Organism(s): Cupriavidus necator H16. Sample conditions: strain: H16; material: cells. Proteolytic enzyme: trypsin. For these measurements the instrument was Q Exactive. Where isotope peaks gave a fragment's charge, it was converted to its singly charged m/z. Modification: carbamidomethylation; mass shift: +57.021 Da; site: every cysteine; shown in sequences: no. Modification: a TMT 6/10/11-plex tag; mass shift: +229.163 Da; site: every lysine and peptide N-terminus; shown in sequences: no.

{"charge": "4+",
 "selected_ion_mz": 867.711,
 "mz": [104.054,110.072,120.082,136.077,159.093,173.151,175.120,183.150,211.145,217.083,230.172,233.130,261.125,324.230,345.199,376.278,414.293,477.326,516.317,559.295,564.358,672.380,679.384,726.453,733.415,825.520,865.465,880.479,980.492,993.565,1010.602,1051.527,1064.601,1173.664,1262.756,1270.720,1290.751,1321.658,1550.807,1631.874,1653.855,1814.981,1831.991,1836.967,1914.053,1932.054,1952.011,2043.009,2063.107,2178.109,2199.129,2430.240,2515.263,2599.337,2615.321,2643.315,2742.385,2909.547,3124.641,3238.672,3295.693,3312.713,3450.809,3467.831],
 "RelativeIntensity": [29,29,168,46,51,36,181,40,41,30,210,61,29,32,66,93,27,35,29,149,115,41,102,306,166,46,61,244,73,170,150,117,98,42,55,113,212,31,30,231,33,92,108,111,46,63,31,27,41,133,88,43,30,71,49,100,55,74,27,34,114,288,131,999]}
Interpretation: unidentified
Observed mass: 3466.815 Da